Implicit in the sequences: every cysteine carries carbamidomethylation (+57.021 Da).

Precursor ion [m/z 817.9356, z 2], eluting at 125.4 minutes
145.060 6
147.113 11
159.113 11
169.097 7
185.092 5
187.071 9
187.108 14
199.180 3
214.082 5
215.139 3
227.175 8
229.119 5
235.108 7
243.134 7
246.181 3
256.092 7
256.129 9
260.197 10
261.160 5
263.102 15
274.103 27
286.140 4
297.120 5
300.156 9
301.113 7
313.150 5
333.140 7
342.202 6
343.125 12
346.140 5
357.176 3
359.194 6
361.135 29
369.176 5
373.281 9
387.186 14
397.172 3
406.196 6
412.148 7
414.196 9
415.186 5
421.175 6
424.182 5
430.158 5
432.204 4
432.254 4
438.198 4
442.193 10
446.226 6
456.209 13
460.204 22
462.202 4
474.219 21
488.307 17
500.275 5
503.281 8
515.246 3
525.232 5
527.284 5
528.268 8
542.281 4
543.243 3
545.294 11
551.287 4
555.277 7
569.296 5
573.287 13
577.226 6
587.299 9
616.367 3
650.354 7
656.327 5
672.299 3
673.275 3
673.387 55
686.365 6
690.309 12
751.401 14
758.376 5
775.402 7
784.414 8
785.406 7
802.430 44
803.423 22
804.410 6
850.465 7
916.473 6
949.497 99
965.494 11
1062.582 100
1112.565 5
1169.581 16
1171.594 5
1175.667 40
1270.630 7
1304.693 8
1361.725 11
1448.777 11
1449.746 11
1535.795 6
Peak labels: 147.113 y1 +K; 260.197 y2 +L; 373.281 y3 +L; 488.307 y4 +D; 616.367 y5 +Q; 673.387 y6 +G; 802.430 y7 +E; 949.497 y8 +F; 1062.582 y9 +L; 1175.667 y10 +I; 1361.725 y12 +GE; 1535.795 y14 +SS; 187.108 b2 +VS; 460.204 b5 +SGE; 573.287 b6 +I; 686.365 b7 +L; 784.414 y7-H2O; 785.406 y7-NH3; 169.097 b2-H2O; 256.129 b3-H2O; 313.150 b4-H2O; 442.193 b5-H2O; 555.277 b6-H2O; 159.113 a2; 545.294 a6; 145.060 internal-SG; 187.071 internal-GE; 199.180 internal-IL-CO; 215.139 internal-EI-CO; 227.175 internal-IL; 229.119 internal-DL; 243.134 internal-EI; 256.092 internal-SGE-H2O; 261.160 internal-LF; 274.103 internal-SGE; 300.156 internal-GEI; 301.113 internal-GQD; 342.202 internal-DLL; 357.176 internal-QDL; 361.135 internal-SSGE; 387.186 internal-SGEI; 414.196 internal-GQDL; 430.158 internal-EGQD
Proposed sequence: VSSGEILFEGQDLLK, 0.99
Monoisotopic mass: 1633.8563 Da
Precursor error: +0.2 ppm
From protein: ABC transporter ATP-binding protein (B9G79_12630, A0A1Z3NA97)
Protein positions: 66-80
Order not shown by the fragments: G4-E5
Probably mixed in: FDTTGFDVTFAGEVK (2+), giving 246.181 y2; 263.102 b2; 503.281 y5; 650.354 y6; 751.401 y7; 850.465 y8; 965.494 y9; 1112.565 y10; 1169.581 y11; 1270.630 y12

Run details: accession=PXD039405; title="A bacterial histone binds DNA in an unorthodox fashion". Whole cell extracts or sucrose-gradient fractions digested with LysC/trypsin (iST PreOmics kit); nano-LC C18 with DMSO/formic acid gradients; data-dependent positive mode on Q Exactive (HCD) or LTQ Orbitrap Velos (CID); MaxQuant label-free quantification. Experimental condition: organism: Bdellovibrio bacteriovorus; material: cells; extract: whole cell extract; method: Q Exactive, HCD, 120 min gradient. Digestion protease: trypsin. Fragmentation type: HCD.